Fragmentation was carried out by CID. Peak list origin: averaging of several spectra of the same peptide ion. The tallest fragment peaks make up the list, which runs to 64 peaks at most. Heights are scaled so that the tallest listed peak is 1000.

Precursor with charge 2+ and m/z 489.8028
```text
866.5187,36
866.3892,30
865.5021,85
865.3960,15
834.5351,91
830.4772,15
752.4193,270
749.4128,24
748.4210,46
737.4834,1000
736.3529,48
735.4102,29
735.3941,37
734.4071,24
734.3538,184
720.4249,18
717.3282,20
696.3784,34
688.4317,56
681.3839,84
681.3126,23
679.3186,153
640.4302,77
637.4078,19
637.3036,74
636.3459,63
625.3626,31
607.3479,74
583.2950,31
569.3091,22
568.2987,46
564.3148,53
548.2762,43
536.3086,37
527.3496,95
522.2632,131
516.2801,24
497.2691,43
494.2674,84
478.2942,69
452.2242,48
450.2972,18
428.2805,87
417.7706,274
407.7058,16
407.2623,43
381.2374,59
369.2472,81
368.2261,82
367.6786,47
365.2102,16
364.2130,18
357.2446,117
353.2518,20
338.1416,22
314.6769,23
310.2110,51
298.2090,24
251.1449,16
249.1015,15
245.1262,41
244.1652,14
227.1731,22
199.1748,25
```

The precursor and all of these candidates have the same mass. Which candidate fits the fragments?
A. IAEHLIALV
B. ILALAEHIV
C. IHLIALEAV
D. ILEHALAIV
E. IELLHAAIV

Candidate B: ILALAEHIV. The matched b and y ions number 3 for A, 9 for B, 2 for C, 5 for D and 2 for E.

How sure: 99%
Fragment matches: 199.1748: a2, 227.1731: b2, 298.2090: b3, 368.2261: y3, 497.2691: y4, 568.2987: y5, 569.3091: y5 iso1, 681.3839: y6, 720.4249: a7, 734.4071: y7-H2O, 748.4210: b7, 749.4128: b7 iso1, 752.4193: y7, 865.5021: y8, 866.5187: y8 iso1